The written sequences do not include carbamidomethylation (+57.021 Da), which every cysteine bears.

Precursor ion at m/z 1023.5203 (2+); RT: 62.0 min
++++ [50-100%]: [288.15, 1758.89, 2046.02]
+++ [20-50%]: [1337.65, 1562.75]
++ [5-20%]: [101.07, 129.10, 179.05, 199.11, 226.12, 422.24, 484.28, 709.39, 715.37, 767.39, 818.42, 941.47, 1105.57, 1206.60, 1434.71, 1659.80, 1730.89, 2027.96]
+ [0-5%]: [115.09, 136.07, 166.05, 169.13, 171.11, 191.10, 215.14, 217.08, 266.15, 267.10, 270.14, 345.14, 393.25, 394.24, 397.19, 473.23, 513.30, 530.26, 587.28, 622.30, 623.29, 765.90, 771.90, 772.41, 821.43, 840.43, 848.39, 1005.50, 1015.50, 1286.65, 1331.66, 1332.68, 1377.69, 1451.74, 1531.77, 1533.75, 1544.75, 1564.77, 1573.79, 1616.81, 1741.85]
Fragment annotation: 191.10 is y2 +TA, 288.15 is y3 +P, 484.28 is y5 +PV, 709.39 is y7 +PQ, 840.43 is y8 +M, 1105.57 is y11 +PPA, 1331.66 is y13 +PE, 1573.79 is y16 +GGK, 217.08 is b2 +SE, 345.14 is b3 +Q, 473.23 is b4 +K, 530.26 is b5 +G, 587.28 is b6 +G, 715.37 is b7 +K, 941.47 is b9 +PE, 1206.60 is b12 +PPA, 1337.65 is b13 +M, 1434.71 is b14 +P, 1562.75 is b15 +Q, 1659.80 is b16 +P, 1758.89 is b17 +V, 270.14 is y3-H2O, 1544.75 is b15-H2O, 1741.85 is b17-NH3, 1730.89 is a17, 2046.02 is prec, 171.11 is int PT-CO, 199.11 is int PT, 226.12 is int PQ, 266.15 is int PPA, 397.19 is int PPAM, 422.24 is int PQPV, 622.30 is int PPAMPQ, 623.29 is int PEPPAM
Peptide call: SEQKGGKPEPPAMPQPVPTA
Probability correct: 0.99
PTMs: none
Formula: C89H144N24O29S
Calculated mass: 2045.0252 Da
Precursor error: +0.4 ppm
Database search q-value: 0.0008
Protein: Small ribosomal subunit protein uS3 (Rps3, P62908)
Position in protein: 224-243
Protein's organism: Mus musculus
Neutral mass: 2045.026 Da
Order not fixed by the main ion series: S1-E2, P8-E9, P10-A12, T19-A20

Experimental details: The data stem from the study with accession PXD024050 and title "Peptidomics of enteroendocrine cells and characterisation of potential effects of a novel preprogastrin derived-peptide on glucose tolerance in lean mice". Sample source (organism): Mus musculus. No protease was used to prepare these peptides. Acquisition instrument: Q Exactive.